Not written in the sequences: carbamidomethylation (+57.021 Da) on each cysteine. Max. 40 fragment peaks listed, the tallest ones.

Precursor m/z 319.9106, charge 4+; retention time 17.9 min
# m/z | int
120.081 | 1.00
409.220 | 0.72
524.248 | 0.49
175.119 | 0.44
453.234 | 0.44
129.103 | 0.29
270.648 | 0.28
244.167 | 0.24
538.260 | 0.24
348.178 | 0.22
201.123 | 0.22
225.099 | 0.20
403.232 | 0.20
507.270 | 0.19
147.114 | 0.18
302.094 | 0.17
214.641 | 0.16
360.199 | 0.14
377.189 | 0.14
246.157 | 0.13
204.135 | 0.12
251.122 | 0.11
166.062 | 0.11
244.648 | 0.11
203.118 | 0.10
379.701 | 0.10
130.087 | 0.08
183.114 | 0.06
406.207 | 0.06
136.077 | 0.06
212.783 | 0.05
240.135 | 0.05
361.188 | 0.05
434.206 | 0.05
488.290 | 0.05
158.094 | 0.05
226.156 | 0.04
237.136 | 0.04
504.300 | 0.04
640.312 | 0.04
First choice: FSHFTNDRPR
Conf.: near certain, 99%
Elemental formula: C56H81N19O16
Calculated mass: 1275.6109 Da
Error: +1.9 ppm
Cleavages seen: 6 of 9
Order not fixed by the main ion series: T5-D7, R8-P9
Fragment ions:
175.119 → y1
214.641 → y3²⁺
379.701 → y6²⁺
453.234 → y7²⁺
348.178 → y8³⁺
377.189 → y9³⁺
158.094 → y1-NH3
640.312 → y5-NH3
120.081 → imm F

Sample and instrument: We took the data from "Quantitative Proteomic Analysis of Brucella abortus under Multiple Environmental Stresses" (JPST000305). Organism of origin: Brucella abortus. Sample conditions: strain: 104-M; material: cells. Proteins were cut into peptides with trypsin. The measurements were made on Q Exactive.